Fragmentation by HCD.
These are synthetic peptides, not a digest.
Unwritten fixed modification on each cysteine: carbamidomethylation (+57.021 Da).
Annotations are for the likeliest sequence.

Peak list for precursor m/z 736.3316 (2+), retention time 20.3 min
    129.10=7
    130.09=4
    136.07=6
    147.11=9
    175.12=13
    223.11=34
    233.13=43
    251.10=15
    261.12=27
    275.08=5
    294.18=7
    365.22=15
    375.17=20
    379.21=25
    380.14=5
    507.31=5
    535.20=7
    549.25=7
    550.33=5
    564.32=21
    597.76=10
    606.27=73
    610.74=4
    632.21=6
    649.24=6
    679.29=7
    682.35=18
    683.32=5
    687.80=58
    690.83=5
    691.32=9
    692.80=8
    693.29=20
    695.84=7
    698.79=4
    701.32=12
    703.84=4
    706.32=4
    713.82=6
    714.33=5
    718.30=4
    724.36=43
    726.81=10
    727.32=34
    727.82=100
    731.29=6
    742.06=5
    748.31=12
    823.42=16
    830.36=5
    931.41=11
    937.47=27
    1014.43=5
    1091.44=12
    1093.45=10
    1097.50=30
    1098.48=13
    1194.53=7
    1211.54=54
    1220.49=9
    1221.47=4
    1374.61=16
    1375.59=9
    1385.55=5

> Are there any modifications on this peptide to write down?
Nope.

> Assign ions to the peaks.
136.07	imm(Y)
175.12	y1
233.13	a2
261.12	b2
275.08	internal NC
375.17	b3
379.21	y3
507.31	y4
535.20	b4
549.25	y9^2
564.32	y5
597.76	y10-17^2
606.27	y10^2
632.21	b5-17
649.24	b5
679.29	y11-17^2
687.80	y11^2
724.36	y6
727.32	parent-18^2
727.82	parent-17^2
748.31	b6
823.42	y7
937.47	y8
1093.45	b9
1097.50	y9
1211.54	y10
1374.61	y11

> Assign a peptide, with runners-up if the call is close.
  PYNCNVCGKGFR	99%